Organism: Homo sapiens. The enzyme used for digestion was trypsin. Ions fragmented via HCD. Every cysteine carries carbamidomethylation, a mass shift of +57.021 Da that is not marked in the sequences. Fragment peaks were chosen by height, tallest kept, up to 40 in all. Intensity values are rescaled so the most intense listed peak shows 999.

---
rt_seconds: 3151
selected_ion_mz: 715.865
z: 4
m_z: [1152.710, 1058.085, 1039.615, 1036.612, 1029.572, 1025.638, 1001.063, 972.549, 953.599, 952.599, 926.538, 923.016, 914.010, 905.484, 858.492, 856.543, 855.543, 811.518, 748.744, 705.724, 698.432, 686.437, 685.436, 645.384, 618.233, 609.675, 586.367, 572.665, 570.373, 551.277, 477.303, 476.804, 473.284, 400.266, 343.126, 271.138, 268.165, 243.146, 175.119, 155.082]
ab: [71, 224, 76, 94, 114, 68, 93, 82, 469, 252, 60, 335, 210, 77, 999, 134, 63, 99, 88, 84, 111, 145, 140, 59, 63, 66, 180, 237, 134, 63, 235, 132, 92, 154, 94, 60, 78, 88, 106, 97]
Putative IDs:
1) GDSTGEAGAGGGVEPSLEHLLDIQGLPKR (firm)
Modified residues: none
Molecular formula: C121H198N36O44
Intensity explained: 59%
Cleavages seen: 16 of 28
From protein: Transmembrane and ubiquitin-like domain-containing protein 2 (TMUB2, Q71RG4)
Position in protein: 118-146
Neutral mass: 2859.431 Da
Residues whose order the peaks leave open: G1-A7, G8-A9, P15-E18, G25-L26, P27-K28
Identified fragments:
175.119 y1
268.165 internal-GLP
271.138 internal-GGGV
343.126 b4-H2O
400.266 y3
570.373 y5
572.665 y15 3+
618.233 b7
645.384 y11 2+
698.432 y6
705.724 y20 3+
811.518 y7
858.492 y15 2+
914.010 y16-H2O 2+
923.016 y16 2+
926.538 y8
972.549 y17 2+
1001.063 y18 2+
1029.572 y19 2+
1039.615 y9
1058.085 y20 2+
1152.710 y10